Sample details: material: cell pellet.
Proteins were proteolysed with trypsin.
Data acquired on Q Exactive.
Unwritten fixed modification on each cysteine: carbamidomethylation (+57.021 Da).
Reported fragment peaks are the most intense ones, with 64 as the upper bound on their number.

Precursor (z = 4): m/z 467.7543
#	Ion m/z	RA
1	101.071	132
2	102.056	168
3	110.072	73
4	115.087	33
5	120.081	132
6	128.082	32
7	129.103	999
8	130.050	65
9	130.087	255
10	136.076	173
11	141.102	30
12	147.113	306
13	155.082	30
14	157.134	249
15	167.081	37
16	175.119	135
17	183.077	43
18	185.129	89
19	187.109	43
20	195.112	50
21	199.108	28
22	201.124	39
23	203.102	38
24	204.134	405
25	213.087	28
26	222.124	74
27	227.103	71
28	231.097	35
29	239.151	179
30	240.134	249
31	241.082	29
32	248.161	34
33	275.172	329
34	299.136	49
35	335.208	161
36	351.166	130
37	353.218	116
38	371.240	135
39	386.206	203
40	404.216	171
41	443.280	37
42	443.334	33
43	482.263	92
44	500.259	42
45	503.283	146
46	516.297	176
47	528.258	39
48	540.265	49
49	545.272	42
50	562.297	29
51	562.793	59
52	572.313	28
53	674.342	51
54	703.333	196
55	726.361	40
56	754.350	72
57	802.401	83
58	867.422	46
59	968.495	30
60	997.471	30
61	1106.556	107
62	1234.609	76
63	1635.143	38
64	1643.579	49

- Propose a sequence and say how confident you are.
  1) QKLEPEERNQLVEAGK (99%)

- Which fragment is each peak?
  y1+ (147.113), y2+ (204.134), y3+ (275.172), y4+ (404.216), y5+ (503.283), y10++ (572.313), y13+++ (500.259), b9++ (562.793), y1-H2O+ (129.103), y1-NH3+ (130.087), y2-NH3+ (187.109), y4-H2O+ (386.206), b2-H2O+ (239.151), b2-NH3+ (240.134), b3-NH3+ (353.218), b4-NH3+ (482.263), b9-H2O+ (1106.556), b10-H2O+ (1234.609), a1+ (101.071), EP-CO internal (199.108), EP internal (227.103), ERNQ internal (528.258), PEERNQ internal (754.350), imm(E) (102.056)

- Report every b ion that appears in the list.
  b9.

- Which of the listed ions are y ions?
  y1, y2, y3, y4, y5, y10 and y13.

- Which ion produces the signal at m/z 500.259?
  The peak at m/z 500.259 belongs to y13+++, i.e. the last 13 residues (EPEERNQLVEAGK), charge 3+.

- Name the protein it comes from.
  Serine--tRNA ligase (serS, A0A0B7GRK3, Treponema phagedenis), residues 64 to 79.